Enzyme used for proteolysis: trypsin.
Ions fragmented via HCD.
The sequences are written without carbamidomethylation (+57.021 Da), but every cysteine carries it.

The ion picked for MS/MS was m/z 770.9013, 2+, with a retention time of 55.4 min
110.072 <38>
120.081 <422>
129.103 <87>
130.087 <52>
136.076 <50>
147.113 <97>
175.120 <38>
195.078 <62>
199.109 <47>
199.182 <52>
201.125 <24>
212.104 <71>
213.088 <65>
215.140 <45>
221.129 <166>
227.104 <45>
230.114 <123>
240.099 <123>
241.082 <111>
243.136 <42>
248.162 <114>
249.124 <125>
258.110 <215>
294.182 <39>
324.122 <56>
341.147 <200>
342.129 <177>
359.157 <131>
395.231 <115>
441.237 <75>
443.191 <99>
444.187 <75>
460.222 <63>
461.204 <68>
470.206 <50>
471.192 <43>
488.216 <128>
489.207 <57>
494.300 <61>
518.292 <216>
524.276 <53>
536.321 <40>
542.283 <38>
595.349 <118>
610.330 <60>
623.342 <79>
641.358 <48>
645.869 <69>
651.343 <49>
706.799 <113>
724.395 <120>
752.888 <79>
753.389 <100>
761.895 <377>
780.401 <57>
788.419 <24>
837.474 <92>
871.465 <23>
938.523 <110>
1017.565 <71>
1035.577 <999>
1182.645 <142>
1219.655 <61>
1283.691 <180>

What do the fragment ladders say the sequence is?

The neutral mass calculated from the precursor m/z 770.9013 and charge 2+ is 1539.788 Da.

Start at 19.018 (water plus a proton) and follow the y series from the C-terminus:
y1 147.113: +128.095 = K
y2 248.162: +101.049 = T
y3 395.231: +147.069 = F
y4 494.300: +99.069 = V
y5 595.349: +101.049 = T
y6 724.395: +129.046 = E
y7 837.474: +113.079 = L/I
y8 938.523: +101.049 = T
y9 1035.577: +97.054 = P
y10 1182.645: +147.068 = F
y11 1283.691: +101.046 = T
Mass difference, last y ion to MH+: 257.10 = possibly A + W, or E + Q (order not shown)

Reading the b ions from the N-terminus, with a proton (1.007) as the start:
b2 258.110: +257.103 = possibly A + W, or C(+57.02) + P, or E + Q (order not shown)
b3 359.157: +101.047 = T

The steps fix [257.103 Da]TFPTLETVFTK, where a mass stands for residues that they leave open. L stands for leucine or isoleucine, which have the same mass.

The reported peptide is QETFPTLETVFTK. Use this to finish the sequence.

QE accounts for the 257.103 gap (calc. 257.101).
Its calculated mass is 1539.782 Da, and the precursor gives 1539.788.

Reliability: 99%
Explained peaks:
1035.577 y9
120.081 imm(F)
761.895 parent-H2O^2
518.292 y9^2
258.110 b2
341.147 b3-H2O
1283.691 y11
342.129 b3-NH3
221.129 int TF-CO
1182.645 y10
359.157 b3
488.216 b4-H2O
249.124 int TF
230.114 a2
240.099 b2-H2O
724.395 y6
595.349 y5
395.231 y3
248.162 y2
241.082 b2-NH3
938.523 y8
147.113 y1
837.474 y7
129.103 y1-H2O
441.237 int PTLE
1017.565 y9-H2O
494.300 y4
130.087 y1-NH3
641.358 int PTLETV
199.109 int PT
215.140 int TL
243.136 int LE
542.283 int PTLET
201.125 int TV